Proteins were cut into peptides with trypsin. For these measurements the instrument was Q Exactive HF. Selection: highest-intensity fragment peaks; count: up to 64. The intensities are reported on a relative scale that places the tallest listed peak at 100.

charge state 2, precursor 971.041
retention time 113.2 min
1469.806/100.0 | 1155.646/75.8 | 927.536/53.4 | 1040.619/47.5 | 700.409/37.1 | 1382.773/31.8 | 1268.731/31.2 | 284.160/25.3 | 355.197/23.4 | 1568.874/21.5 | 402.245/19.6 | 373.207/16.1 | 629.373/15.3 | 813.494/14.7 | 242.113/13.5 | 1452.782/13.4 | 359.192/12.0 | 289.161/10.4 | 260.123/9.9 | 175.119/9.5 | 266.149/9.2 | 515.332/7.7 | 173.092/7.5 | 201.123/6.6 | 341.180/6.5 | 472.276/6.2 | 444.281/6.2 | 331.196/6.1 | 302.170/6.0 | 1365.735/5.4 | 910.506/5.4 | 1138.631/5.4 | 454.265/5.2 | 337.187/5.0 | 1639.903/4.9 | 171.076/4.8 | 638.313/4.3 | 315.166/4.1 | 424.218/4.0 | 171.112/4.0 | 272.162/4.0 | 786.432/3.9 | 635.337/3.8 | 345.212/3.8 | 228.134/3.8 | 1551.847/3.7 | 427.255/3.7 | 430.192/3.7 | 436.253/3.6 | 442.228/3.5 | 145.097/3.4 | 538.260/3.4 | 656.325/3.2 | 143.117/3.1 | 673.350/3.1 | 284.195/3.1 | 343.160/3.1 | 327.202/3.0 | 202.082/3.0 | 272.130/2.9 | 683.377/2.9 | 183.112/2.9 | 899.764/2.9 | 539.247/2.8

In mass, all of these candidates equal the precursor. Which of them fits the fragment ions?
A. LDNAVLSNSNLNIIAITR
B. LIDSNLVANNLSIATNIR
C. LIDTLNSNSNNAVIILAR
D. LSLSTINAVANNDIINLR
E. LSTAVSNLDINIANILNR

E; LSTAVSNLDINIANILNR. Matched b and y ions stand at 2 for A, 2 for B, 1 for C, 4 for D and 21 for E.

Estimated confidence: 0.99
Peak annotations:
y13 1469.806
y10 1155.646
y8 927.536
y9 1040.619
y6 700.409
y12 1382.773
y11 1268.731
b3-H2O 284.160
b4-H2O 355.197
y14 1568.874
y3 402.245
b4 373.207
y5 629.373
y7 813.494
int STA-H2O 242.113
y13-NH3 1452.782
int STAV 359.192
y2 289.161
int STA 260.123
y1 175.119
y4 515.332
int TA 173.092
b2 201.123
b5 472.276
a5 444.281
b3 302.170
y12-NH3 1365.735
y8-NH3 910.506
b5-H2O 454.265
y15 1639.903
int SNL 315.166
int AV 171.112
int TAV 272.162
b8 786.432
a4 345.212
int NL 228.134
y14-NH3 1551.847
int SNLD 430.192
int TA-CO 145.097
b7-NH3 656.325
int AV-CO 143.117
b7 673.350
int NLD 343.160
int SN 202.082
y6-NH3 683.377
b2-H2O 183.112